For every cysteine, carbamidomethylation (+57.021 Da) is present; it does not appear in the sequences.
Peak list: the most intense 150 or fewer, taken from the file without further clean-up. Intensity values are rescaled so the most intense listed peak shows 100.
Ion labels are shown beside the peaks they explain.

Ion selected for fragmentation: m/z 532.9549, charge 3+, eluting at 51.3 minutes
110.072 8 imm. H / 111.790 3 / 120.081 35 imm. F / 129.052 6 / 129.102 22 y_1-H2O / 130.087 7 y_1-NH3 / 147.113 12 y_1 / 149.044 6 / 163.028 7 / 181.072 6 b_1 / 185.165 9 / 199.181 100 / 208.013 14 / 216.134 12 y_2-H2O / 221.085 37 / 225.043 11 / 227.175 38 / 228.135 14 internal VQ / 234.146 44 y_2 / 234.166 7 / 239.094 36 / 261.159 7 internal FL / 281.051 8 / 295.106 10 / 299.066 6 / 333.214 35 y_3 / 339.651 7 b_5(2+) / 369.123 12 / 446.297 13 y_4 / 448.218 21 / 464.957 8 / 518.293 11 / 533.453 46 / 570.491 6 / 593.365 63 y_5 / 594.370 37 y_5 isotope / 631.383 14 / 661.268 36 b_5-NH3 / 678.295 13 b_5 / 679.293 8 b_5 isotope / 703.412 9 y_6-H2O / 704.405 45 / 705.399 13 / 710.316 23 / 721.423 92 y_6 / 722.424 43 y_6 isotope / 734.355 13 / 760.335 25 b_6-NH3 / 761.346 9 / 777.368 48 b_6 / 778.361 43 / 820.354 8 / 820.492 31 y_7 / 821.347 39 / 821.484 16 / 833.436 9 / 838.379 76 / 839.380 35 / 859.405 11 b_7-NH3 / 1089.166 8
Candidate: (carb)-HRPEDVVQFLVSK
Probability: 99%
Also possible: none close
PTMs: carbamylation on the N-terminus
Elemental formula: C71H113N21O21
Error: +0.6 ppm
Protein match: HCLS1-binding protein 3 (HS1BP3, Q53T59)
Residues: 57-69
Protein's organism: Homo sapiens
Neutral mass: 1595.843 Da

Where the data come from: This sample is of Homo sapiens origin. The enzyme used for digestion was trypsin. How were the ions fragmented? By HCD.